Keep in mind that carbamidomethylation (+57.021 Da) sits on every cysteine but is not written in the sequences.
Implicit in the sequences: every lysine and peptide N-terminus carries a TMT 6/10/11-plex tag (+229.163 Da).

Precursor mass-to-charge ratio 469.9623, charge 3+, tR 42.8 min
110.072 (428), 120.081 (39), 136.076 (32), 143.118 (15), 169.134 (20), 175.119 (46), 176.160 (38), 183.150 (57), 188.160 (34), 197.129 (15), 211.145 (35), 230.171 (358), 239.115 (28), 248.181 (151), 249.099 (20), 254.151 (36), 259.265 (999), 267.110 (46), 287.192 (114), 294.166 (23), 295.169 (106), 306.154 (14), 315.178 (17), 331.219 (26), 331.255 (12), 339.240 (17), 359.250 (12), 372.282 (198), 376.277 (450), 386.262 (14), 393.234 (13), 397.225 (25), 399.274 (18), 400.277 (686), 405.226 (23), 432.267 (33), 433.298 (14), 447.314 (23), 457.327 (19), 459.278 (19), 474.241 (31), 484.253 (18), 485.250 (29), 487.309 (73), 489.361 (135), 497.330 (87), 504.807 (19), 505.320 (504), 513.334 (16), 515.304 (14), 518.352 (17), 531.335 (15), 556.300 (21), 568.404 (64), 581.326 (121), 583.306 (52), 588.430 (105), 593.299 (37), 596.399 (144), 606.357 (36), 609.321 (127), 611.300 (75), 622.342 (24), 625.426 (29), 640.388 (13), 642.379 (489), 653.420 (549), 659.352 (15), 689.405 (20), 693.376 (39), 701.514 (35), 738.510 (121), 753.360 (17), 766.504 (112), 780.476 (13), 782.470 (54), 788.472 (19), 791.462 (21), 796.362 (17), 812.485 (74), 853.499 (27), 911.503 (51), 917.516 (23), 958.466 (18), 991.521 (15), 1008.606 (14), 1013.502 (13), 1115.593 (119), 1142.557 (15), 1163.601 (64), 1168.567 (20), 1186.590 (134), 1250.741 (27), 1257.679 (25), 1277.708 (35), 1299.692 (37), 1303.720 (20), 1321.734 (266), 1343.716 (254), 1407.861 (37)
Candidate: GIPVGIHEK (secure)
Explained intensity: 54%
Bonds covered: 8 of 8
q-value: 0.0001
From protein: DNA gyrase subunit B (gyrB, P05652)
Protein positions: 79-87
Stretches of unproven order: none
Ions assigned: immonium H = 110.072 | int PV-CO = 169.134 | int IP-CO = 183.150 | int PV = 197.129 | int IP = 211.145 | whole tag = 230.171 | int HE-CO = 239.115 | int HE-H2O = 249.099 | int PVG = 254.151 | int HE = 267.110 | b1 = 287.192 | y1-NH3 = 359.250 | a2 = 372.282 | y1 = 376.277 | b2 = 400.277 | y2-H2O = 487.309 | b3 = 497.330 | y7++ = 504.807 | y2 = 505.320 | a4 = 568.404 | b4 = 596.399 | a5 = 625.426 | y3 = 642.379 | b5 = 653.420 | a6 = 738.510 | b6 = 766.504 | y5 = 812.485 | y7 = 1008.606

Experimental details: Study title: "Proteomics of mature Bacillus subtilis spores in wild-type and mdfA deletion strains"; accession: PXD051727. The biological material was derived from Bacillus subtilis PY79. Recorded for this sample: strain: PY79; material: mature spores; extract: high pH reversed-phase peptide fraction; fraction: 5. Cleavage enzyme: trypsin. Spectrometer: Orbitrap Fusion.